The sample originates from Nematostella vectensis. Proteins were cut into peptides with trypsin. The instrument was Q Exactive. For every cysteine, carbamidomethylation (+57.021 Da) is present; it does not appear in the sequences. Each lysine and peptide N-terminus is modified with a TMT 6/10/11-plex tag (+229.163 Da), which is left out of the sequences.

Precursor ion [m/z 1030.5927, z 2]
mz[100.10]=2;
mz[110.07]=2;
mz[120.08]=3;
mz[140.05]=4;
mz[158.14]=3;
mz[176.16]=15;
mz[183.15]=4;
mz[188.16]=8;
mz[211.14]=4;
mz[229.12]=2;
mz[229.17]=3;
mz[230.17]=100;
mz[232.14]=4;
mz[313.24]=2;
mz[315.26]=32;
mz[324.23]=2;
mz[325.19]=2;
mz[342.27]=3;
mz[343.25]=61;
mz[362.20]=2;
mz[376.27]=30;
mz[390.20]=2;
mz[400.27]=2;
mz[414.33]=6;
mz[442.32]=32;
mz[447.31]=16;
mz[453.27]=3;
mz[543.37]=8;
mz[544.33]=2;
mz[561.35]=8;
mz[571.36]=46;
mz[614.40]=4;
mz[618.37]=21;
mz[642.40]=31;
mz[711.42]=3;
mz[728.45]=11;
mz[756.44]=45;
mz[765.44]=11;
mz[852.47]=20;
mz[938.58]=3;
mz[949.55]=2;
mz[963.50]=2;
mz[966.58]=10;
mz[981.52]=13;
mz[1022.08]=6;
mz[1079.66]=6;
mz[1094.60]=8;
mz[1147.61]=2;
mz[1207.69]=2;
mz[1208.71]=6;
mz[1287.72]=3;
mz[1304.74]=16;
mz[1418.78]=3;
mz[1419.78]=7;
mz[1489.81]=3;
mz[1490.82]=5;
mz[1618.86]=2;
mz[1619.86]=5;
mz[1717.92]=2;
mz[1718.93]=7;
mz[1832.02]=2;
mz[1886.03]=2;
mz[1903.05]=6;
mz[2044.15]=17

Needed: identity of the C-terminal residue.
That is lysine (K).

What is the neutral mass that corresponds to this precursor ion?
The expression (m/z − 1.00728) × 2 evaluates to 2059.171 Da.

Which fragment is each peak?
{"imm F": 120.08, "PL-CO internal": 183.15, "PL internal": 211.14, "VE internal": 229.12, "intact tag": 230.17, "a1": 315.26, "PLL internal": 324.23, "NPL internal": 325.19, "b1": 343.25, "y1": 376.27, "a2": 414.33, "b2": 442.32, "y2": 447.31, "PLLE internal": 453.27, "a3": 543.37, "y3-NH3": 544.33, "y3": 561.35, "b3": 571.36, "a4": 614.40, "y4": 618.37, "b4": 642.40, "a5": 728.45, "b5": 756.44, "y5": 765.44, "y6": 852.47, "a7": 938.58, "b7-NH3": 949.55, "y7-H2O": 963.50, "b7": 966.58, "y7": 981.52, "parent-NH3++": 1022.08, "b8": 1079.66, "y8": 1094.60, "y9": 1207.69, "b9": 1208.71, "y10": 1304.74, "y11": 1418.78, "y12": 1489.81, "y13": 1618.86, "y14": 1717.92}

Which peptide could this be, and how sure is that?
1. IVEANPLLESFGNAK, probability 99%

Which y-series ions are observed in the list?
y1, y2, y3, y4, y5, y6, y7, y8, y9, y10, y11, y12, y13 and y14.

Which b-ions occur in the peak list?
b1, b2, b3, b4, b5, b7, b8 and b9.

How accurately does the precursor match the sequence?
The calculated m/z equals 1030.5932; accordingly, the error equals -0.5 ppm.